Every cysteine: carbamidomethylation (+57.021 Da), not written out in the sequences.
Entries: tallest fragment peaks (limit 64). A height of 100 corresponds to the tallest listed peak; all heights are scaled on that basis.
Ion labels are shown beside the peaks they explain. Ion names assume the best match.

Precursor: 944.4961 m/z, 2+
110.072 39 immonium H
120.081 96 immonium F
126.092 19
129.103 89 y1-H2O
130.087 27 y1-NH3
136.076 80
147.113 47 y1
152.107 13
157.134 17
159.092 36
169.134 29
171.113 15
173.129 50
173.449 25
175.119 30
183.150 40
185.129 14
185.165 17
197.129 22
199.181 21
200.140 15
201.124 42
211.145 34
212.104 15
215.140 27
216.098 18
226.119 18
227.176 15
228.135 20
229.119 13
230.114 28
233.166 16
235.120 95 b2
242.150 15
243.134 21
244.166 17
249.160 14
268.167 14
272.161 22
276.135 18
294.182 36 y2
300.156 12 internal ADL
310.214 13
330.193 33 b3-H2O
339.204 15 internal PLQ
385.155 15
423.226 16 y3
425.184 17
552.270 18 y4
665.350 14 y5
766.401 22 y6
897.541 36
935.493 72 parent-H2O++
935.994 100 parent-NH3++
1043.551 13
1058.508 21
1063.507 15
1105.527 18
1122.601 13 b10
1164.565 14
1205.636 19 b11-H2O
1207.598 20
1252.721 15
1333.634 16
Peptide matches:
#1 HPLQSFADLITIEEFK (fairly high)
Modified residues: none; Calculated mass: 1886.9778 Da; Explained intensity: 43%; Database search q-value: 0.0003; Stretches of unproven order: H1-P2, L3-I10

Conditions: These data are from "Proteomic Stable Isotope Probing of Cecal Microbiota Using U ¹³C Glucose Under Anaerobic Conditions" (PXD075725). Sample conditions: organism: mouse cecal microbiota; treatment: 100% U-13C glucose labelling; medium: deoxygenated M9 medium with 0.3 g/L sodium thioglycolate; setting: anaerobic incubation. Digestion was done with trypsin. Spectra from Orbitrap Fusion Lumos, fragmentation method HCD.